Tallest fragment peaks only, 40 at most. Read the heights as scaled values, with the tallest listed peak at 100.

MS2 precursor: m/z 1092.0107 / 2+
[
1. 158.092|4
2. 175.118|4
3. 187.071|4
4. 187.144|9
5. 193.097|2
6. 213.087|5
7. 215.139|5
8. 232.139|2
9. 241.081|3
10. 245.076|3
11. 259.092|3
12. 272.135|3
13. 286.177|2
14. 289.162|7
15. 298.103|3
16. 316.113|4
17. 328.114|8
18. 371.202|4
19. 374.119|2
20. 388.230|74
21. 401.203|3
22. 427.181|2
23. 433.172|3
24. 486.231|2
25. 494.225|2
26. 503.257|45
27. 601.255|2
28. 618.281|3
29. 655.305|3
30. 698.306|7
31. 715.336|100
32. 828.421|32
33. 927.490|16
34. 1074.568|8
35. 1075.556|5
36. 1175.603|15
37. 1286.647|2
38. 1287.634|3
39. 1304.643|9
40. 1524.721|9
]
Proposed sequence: TLADEEGYETFVIPDDVGGR (very strong)
Monoisotopic mass: 2182.0066 Da
Mass error: +0.1 ppm
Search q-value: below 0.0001
Taxon: Priestia megaterium
Precursor neutral mass: 2182.007 Da
Peaks accounted for: y1-NH3 = 158.092; y1 = 175.118; int(AD) = 187.071; a2 = 187.144; int(PD) = 213.087; b2 = 215.139; y2 = 232.139; int(EE-H2O) = 241.081; int(DE) = 245.076; int(EE) = 259.092; y3-NH3 = 272.135; b3 = 286.177; y3 = 289.162; int(ADE-H2O) = 298.103; int(ADE) = 316.113; int(PDD) = 328.114; y4-NH3 = 371.202; int(DEE) = 374.119; y4 = 388.230; b4 = 401.203; int(PDDV) = 427.181; y5-NH3 = 486.231; y5 = 503.257; y6-NH3 = 601.255; y6 = 618.281; b7-H2O = 698.306; y7 = 715.336; y8 = 828.421; y9 = 927.490; y10 = 1074.568; y11 = 1175.603; y12-H2O = 1286.647; y12-NH3 = 1287.634; y12 = 1304.643; y14 = 1524.721

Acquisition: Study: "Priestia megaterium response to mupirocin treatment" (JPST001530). The sample material stems from Priestia megaterium NBRC 15308 = ATCC 14581. Proteins were digested with trypsin. The mass spectrometer was Q Exactive.